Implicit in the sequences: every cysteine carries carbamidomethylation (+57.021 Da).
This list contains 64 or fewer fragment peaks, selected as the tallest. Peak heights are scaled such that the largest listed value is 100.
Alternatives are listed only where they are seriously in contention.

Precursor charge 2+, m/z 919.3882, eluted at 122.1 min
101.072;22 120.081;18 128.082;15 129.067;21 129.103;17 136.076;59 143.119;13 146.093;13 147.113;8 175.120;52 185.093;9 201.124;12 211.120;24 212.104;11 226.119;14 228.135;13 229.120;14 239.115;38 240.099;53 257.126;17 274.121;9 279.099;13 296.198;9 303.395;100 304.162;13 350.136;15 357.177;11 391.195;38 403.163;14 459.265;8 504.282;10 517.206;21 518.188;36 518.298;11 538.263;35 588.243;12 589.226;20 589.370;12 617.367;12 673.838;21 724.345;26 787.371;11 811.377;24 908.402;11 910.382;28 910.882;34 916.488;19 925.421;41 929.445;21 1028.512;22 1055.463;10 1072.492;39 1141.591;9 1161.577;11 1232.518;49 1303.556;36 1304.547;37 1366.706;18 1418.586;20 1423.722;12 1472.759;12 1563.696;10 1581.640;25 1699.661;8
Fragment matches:
101.072,a1
120.081,imm F
136.076,imm Y
175.120,y1
239.115,b2-H2O
240.099,b2-NH3
257.126,b2
274.121,int(SW)
279.099,int(YD)
304.162,y2
350.136,int(YDA)
391.195,y3
403.163,b3-NH3
517.206,b4-H2O
518.188,b4-NH3
538.263,y4
588.243,b5-H2O
589.226,b5-NH3
724.345,y5
811.377,y6
908.402,y7-NH3
910.382,p-H2O++
910.882,p-NH3++
925.421,y7
1055.463,y8-NH3
1072.492,y8
1232.518,y9
1303.556,y10
1304.547,y10 iso1
1418.586,y11
1581.640,y12
Putative peptide: QQYDACFNSWFSER (high)
PTMs: only the fixed ones | Molecular formula: C81H108N22O26S | Share of listed intensity explained: 62% | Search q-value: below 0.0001 | Precursor neutral mass: 1836.762 Da

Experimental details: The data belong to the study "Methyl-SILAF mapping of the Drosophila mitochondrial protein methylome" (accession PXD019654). The material is from Drosophila melanogaster. Peptides were produced with trypsin as the protease. Acquired with HCD fragmentation.